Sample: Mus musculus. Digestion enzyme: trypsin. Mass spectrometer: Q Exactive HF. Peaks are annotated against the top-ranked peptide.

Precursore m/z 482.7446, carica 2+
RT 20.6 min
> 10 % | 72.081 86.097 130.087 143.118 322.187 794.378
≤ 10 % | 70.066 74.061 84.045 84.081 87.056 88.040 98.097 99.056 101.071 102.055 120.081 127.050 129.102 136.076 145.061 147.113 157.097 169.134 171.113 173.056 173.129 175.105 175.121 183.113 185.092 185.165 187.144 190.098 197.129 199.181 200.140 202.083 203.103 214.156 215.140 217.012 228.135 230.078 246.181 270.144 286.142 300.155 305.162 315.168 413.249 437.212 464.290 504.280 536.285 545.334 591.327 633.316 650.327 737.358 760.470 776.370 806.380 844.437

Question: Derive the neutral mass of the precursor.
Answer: In daltons, 963.475, from (m/z − 1.00728) × 2.

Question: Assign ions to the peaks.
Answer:
V immonium 72.081
L/I immonium 86.097
N immonium 87.056
D immonium 88.040
F immonium 120.081
int. GS-H2O 127.050
a1 143.118
int. GS 145.061
b1 171.113
y1 175.121
a2 200.140
int. SN 202.083
b2 228.135
y2-NH3 305.162
b3 315.168
y2 322.187
y3 437.212
y4 536.285
y5 650.327
y6 737.358
y7-H2O 776.370
y7 794.378

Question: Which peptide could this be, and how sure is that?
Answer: [Carbamidomethyl]-LGSNVDFR
Confidence: 90%
Could also be: nothing close

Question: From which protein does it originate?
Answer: Collagen alpha-1(IX) chain (Col9a1, Q05722), residues 89 to 96.

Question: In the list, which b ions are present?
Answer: b1, b2 and b3.

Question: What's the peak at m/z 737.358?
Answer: m/z 737.358 is assigned as y6, that is, the last 6 residues (SNVDFR), charge 1+.